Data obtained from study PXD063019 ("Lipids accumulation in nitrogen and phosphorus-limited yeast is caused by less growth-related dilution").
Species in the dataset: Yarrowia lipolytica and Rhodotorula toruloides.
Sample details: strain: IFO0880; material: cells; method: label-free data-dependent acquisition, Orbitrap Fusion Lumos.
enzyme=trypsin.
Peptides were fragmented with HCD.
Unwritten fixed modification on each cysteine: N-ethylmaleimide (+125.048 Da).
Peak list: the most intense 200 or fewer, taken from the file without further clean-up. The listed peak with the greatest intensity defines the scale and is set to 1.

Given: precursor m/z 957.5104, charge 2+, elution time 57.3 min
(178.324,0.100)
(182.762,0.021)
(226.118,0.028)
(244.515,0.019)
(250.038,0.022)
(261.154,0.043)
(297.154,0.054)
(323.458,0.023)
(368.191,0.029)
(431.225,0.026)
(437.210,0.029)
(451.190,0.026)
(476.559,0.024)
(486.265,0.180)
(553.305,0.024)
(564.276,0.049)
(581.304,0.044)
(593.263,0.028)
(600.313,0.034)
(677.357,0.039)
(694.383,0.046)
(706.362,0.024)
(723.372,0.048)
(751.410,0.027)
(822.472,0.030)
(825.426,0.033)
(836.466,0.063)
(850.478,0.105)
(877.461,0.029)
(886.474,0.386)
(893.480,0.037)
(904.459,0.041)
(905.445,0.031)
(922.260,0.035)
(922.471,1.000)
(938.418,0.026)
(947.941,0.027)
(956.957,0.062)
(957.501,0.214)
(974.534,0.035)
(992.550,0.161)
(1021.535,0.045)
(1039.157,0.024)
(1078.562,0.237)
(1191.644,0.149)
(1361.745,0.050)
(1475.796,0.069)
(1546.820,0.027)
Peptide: AAPGAANGLLGVPGPANPQGGK, 0.99
PTMs: none; Intensity explained: 72%; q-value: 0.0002; Stretches of unproven order: P3-G4, G8-L9, G14-A16, P18-Q19, G20-K22
Labelled peaks:
y10 922.471
y20 2+ 886.474
y12 1078.562
y5 486.265
b12 992.550
y13 1191.644
y16 1475.796
b10 836.466
b4 297.154
y15 1361.745
b9 723.372
y11 1021.535
y3 261.154
b11 893.480
b12-H2O 974.534
y6 600.313
y9 825.426
y10-NH3 905.445
b5 368.191
internal-PGPAN 437.210
internal-PQ 226.118
b8-NH3 593.263
y17 1546.820